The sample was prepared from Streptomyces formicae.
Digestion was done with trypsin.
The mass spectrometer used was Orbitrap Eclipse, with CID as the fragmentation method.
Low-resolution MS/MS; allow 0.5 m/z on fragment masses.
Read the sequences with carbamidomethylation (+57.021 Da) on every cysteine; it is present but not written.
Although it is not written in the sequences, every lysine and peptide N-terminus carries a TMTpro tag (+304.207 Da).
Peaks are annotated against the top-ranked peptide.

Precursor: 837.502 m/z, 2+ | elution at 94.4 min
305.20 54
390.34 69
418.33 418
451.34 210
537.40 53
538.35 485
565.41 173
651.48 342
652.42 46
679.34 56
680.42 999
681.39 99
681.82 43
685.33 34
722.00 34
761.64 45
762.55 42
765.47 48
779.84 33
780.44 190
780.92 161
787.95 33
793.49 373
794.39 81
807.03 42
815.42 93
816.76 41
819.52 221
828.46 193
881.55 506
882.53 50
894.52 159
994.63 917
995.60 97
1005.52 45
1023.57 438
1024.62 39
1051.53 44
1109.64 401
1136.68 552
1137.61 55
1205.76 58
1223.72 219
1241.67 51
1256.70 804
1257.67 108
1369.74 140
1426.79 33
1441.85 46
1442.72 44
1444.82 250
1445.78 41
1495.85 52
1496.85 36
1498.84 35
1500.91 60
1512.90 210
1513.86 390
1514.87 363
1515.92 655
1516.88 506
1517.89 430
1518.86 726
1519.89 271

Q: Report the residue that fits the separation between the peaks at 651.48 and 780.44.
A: The separation is 128.96, consistent with glutamate (E) at residue mass 129.04.

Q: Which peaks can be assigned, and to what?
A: a1 390.34, b1 418.33, y1 451.34, a2 537.40, y2 538.35, b2 565.41, y3 651.48, b3 680.42, b3 isotope 681.39, a4 765.47, y4 780.44, b4 793.49, b4 isotope 794.39, p-H2O^2+ 828.46, y5 881.55, y5 isotope 882.53, b5 894.52, y6 994.63, y6 isotope 995.60, b6-H2O 1005.52, b6 1023.57, b6 isotope 1024.62, y7 1109.64, b7 1136.68, b7 isotope 1137.61, b8-H2O 1205.76, b8 1223.72, y8 1256.70, y8 isotope 1257.67

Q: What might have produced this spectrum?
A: LFDITELSK [near certain, 99%]